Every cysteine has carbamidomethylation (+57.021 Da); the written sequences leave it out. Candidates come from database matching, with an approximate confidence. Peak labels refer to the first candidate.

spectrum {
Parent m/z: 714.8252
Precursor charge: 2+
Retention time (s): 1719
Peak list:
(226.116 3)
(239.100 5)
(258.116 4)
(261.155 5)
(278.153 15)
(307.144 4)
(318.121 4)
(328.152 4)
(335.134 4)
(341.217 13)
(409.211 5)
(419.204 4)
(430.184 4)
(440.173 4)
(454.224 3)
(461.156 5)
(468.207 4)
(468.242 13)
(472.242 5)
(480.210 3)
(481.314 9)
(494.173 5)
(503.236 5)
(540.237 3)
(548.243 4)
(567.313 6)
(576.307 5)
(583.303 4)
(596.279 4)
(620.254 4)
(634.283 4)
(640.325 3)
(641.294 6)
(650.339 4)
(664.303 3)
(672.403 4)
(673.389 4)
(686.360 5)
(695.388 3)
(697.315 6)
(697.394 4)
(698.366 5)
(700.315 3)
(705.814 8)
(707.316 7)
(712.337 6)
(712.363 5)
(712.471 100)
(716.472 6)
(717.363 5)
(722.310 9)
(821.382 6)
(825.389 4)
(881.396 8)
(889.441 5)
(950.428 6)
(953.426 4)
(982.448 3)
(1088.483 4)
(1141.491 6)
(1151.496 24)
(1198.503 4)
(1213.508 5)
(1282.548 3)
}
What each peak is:
278.15 → y2
480.21 → y4
881.40 → y8
548.24 → b4
722.31 → b6
821.38 → b7
1151.50 → b10
1282.55 → b11
1213.51 → y11-NH3
705.81 → precursor-H2O 2+
Proposed sequence: [+42.0106]-RFSDSSVQSDMK (0.70)
Measured neutral mass: 1427.636 Da

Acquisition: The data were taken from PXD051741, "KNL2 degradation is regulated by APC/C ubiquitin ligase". The sample originates from Arabidopsis thaliana. Sample conditions: extract: IgG bead affinity purification, in-gel tryptic digest. Digest: trypsin. Instrument | maXis.